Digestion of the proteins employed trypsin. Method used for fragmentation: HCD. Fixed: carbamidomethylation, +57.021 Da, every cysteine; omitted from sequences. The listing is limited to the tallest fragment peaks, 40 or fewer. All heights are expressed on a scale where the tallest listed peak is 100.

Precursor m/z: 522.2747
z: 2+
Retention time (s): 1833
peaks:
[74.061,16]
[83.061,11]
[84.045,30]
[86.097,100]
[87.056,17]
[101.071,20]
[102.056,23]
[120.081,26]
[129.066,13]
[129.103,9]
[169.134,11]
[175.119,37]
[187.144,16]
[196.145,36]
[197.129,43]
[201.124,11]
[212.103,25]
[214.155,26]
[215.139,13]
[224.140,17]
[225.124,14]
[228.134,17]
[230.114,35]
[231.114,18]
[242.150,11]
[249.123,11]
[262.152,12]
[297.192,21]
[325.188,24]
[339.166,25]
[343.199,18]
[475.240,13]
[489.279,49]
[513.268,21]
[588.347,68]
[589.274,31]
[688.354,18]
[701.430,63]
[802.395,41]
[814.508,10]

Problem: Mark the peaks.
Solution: y(1) +R 175.119; y(3) +WN 475.240; y(5) +VN 688.354; y(6) +N 802.395; b(2) +QL 242.150; b(2)-H2O 224.140; b(2)-NH3 225.124; b(3)-NH3 339.166; a(1) 101.071; a(2) 214.155; parent-H2O^2+ 513.268; Q-NH3 immonium 84.045; L/I immonium 86.097; N immonium 87.056

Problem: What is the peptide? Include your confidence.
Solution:
1) QLNVNWNR	99%
Apparently also in the isolation window: GATIIVGTVGR (2+, m/z 522.32): b(2) 129.066; b(3) 230.114; b(4) 343.199; y(5) 489.279; y(6) 588.347; y(7) 701.430